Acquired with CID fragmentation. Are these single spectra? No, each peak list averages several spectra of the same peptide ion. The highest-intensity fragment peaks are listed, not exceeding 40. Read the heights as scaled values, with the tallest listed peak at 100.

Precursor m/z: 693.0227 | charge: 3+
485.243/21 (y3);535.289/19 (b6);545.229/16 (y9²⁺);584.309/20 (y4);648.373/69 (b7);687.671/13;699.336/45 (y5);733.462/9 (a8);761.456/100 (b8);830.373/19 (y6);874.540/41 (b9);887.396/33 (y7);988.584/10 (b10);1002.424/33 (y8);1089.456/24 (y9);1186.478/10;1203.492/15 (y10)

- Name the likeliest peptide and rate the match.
  GVAHAVLLLNSN[+0.9840]GMDVFYR - 0.99

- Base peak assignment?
  Peak at m/z 761.456, assigned b8: the first 8 residues (GVAHAVLL), charge 1+.

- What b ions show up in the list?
  b6, b7, b8, b9 and b10.

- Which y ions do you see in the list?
  y3, y4, y5, y6, y7, y8, y9 and y10.

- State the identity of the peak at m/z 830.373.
  m/z 830.373, ion y6, the last 6 residues (MDVFYR), charge 1+.